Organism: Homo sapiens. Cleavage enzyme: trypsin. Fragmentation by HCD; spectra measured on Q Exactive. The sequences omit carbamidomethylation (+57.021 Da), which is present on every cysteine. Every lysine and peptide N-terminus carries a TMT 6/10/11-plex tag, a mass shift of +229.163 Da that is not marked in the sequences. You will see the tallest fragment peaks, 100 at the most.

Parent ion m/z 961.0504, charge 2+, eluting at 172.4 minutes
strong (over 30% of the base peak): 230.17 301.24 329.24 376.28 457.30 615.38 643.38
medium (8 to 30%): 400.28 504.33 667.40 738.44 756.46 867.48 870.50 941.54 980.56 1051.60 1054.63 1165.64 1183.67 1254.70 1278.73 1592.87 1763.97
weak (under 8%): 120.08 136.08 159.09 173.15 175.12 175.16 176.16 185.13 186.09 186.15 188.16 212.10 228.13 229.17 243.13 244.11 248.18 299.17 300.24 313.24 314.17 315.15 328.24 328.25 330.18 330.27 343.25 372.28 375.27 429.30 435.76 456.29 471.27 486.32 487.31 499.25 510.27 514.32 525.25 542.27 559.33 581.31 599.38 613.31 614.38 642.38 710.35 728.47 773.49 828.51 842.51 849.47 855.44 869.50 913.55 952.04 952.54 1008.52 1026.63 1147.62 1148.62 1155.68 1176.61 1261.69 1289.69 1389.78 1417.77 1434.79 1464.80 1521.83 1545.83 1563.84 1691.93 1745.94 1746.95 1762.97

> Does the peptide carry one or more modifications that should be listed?
No, nothing to report.

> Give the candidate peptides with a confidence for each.
VAGWINALEAYQK (99%)

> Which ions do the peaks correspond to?
230.17 (cleaved tag), 329.24 (b1), 643.38 (b4), 457.30 (b3), 301.24 (a1), 376.28 (y1), 615.38 (a4), 400.28 (b2), 738.44 (y4), 870.50 (b6), 504.33 (y2), 667.40 (y3), 941.54 (b7), 756.46 (b5), 1165.64 (y8), 1183.67 (b9), 867.48 (y5), 1054.63 (b8), 980.56 (y6), 1051.60 (y7), 1278.73 (y9), 1254.70 (b10), 1592.87 (y12), 1521.83 (y11), 952.54 (prec-NH3++), 728.47 (a5), 372.28 (a2), 159.09 (imm. W), 487.31 (y2-NH3), 1417.77 (b11), 299.17 (int INA), 913.55 (a7), 1148.62 (y8-NH3), 315.15 (int AGW), 136.08 (imm. Y), 486.32 (y2-H2O), 849.47 (y5-H2O), 842.51 (a6), 1464.80 (y10), 1545.83 (b12), 314.17 (int ALE), 429.30 (a3), 1026.63 (a8), 1155.68 (a9), 228.13 (int IN), 186.09 (int NA), 243.13 (int LE), 244.11 (int GW), 1261.69 (y9-NH3), 952.04 (prec-H2O++), 185.13 (int AL), 1147.62 (y8-H2O), 1389.78 (a11)

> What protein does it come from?
Cytosolic non-specific dipeptidase (CNDP2, Q96KP4), residues 137 to 149.